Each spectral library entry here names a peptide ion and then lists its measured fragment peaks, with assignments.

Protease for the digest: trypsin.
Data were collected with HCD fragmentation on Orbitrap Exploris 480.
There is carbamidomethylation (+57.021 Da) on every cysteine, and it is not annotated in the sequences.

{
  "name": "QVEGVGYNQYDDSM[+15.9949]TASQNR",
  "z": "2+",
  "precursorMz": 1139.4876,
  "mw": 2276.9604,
  "peaks": {"138.055": 2527, "168.065": 1209, "175.119": [2125, "y1"], "183.112": 1839, "186.075": 1400, "187.071": [1833, "int. EG"], "200.139": [3962, "a2"], "204.086": 2544, "211.107": [1511, "b2-NH3"], "228.133": [3037, "b2"], "289.161": [2577, "y2"], "339.166": [1439, "b3-H2O"], "340.147": [1146, "b3-NH3"], "357.172": [1425, "b3"], "396.186": [1474, "b4-H2O"], "397.171": [3654, "b4-NH3"], "414.197": [3213, "b4"], "417.220": [2529, "y3"], "468.244": 3040, "478.227": 984, "485.271": [2033, "a5"], "495.255": [1268, "b5-H2O"], "496.240": [2640, "b5-NH3"], "504.251": [7415, "y4"], "513.266": [2119, "b5"], "553.261": [2875, "b6-NH3"], "575.288": [3202, "y5"], "676.337": [3615, "y6"], "823.375": [1426, "y7"], "846.409": [1279, "y8-CH4SO"], "847.397": [1002, "b8"], "883.358": [1076, "y15++"], "910.403": [4019, "y8"], "958.424": [1874, "b9-NH3"], "961.411": 2215, "984.506": 1847, "1025.430": [3662, "y9"], "1025.917": [1606, "y18++"], "1026.420": [2421, "y18++ isotope"], "1075.533": 1235, "1076.481": 2346, "1098.488": 4315, "1121.494": [2406, "b10-NH3"], "1121.975": 2162, "1130.488": [10000, "precursor-H2O++"], "1131.466": 2998, "1141.444": 2092, "1233.587": 1682, "1239.523": [1707, "y11-CH4SO"], "1303.520": [6827, "y11"], "1314.616": 2956, "1387.652": 1088, "1431.578": [2915, "y12"], "1481.624": [2088, "y13-CH4SO"], "1489.192": 1170, "1528.594": [1146, "y13-NH3"], "1545.621": [5688, "y13"], "1701.718": [2902, "y15-CH4SO"], "1702.689": 1772, "1708.690": [1969, "y14"], "1709.665": 1086, "1765.712": [7985, "y15"], "1766.692": 4881, "1921.783": [1628, "y17"]}
}
Confidence: 99%

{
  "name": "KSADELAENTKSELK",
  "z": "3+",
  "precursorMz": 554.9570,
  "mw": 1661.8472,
  "peaks": {"101.107": [527, "a1"], "102.055": [1304, "Imm-E"], "129.102": [10000, "y1-H2O"], "130.086": [1951, "y1-NH3"], "131.081": [5580, "int. SA-CO"], "147.113": [3511, "y1"], "159.076": [3049, "int. SA"], "159.112": 463, "187.071": [518, "int. AD"], "217.081": [490, "int. SE"], "245.077": [1767, "int. DE"], "260.197": [2766, "y2"], "274.103": [1323, "int. SAD"], "288.202": 838, "316.111": [452, "int. ADE"], "358.161": [770, "int. DEL"], "402.199": [462, "b4"], "403.148": [905, "int. SADE"], "410.230": [575, "y7++"], "429.198": [457, "int. ADEL"], "474.750": [585, "y8++"], "476.271": [1170, "y4"], "510.270": [709, "y9++"], "523.279": 756, "531.241": [1177, "b5"], "543.271": 669, "548.951": [992, "precursor-H2O+++"], "549.281": [3353, "precursor-NH3+++"], "574.320": 2306, "604.370": [1137, "y5"], "630.860": 1371, "631.356": 1441, "638.312": 452, "644.323": [1353, "b6"], "686.376": 464, "688.843": [712, "y12++"], "693.330": [455, "b13-H2O++"], "693.826": [530, "b13-NH3++"], "695.388": 908, "698.338": [473, "b7-NH3"], "702.331": [917, "b13++"], "705.414": [830, "y6"], "715.360": [1434, "b7"], "724.367": [1244, "y13++"], "739.857": 494, "744.386": 486, "744.883": 616, "752.896": 3960, "758.873": [630, "b14++"], "759.377": [899, "y14-NH3++"], "767.885": [2898, "y14++"], "788.411": 571, "802.423": [594, "y7-NH3"], "819.459": [1271, "y7"], "823.305": 776, "834.405": 1114, "844.398": [756, "b8"], "930.491": [480, "y8-H2O"], "931.475": [564, "y8-NH3"], "948.500": [1534, "y8"], "958.452": [464, "b9"], "1019.538": [1967, "y9"], "1059.504": [457, "b10"], "1076.574": 647}
}
Confidence: 99%

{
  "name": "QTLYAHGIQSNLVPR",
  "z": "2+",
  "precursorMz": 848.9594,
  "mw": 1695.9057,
  "peaks": {"110.071": [739, "Imm-H"], "129.102": 603, "136.076": [760, "Imm-Y"], "175.118": [545, "y1"], "212.102": [506, "b2-H2O"], "216.098": [315, "int. QS"], "230.113": [832, "b2"], "233.163": 296, "255.144": [316, "y2-NH3"], "272.171": [1655, "y2"], "325.186": [567, "b3-H2O"], "343.198": [507, "b3"], "371.239": [397, "y3"], "389.250": 373, "461.242": 405, "488.250": [310, "b4-H2O"], "489.238": [443, "b4-NH3"], "506.261": [344, "b4"], "559.287": [350, "b5-H2O"], "560.814": [1413, "y10++"], "577.300": [269, "b5"], "596.334": [510, "y11++"], "669.338": 375, "677.865": [778, "y12++"], "685.402": [467, "y6"], "686.373": 344, "696.344": [334, "b6-H2O"], "697.333": [525, "b6-NH3"], "709.364": 290, "714.356": [560, "b6"], "717.867": 326, "718.365": 1394, "734.408": [988, "y13++"], "754.354": [260, "b7-NH3"], "771.382": [275, "b7"], "784.504": 986, "784.924": [497, "y14++"], "785.375": 313, "785.471": 321, "804.421": 502, "813.459": [1073, "y7"], "820.466": 974, "822.465": 346, "830.436": 391, "831.443": 1394, "839.425": 300, "839.953": [4876, "precursor-H2O++"], "840.448": [10000, "precursor-NH3++"], "884.464": [265, "b8"], "926.535": [593, "y8"], "983.560": [4334, "y9"], "1007.535": 267, "1008.516": 372, "1108.579": 301, "1120.621": [3258, "y10"], "1166.514": 240, "1167.506": 327, "1185.625": 237, "1191.657": [2013, "y11"], "1354.720": [1108, "y12"], "1408.726": [353, "b13-NH3"], "1425.743": [339, "b13"], "1435.714": 300, "1467.809": [324, "y13"]}
}
Confidence: 99%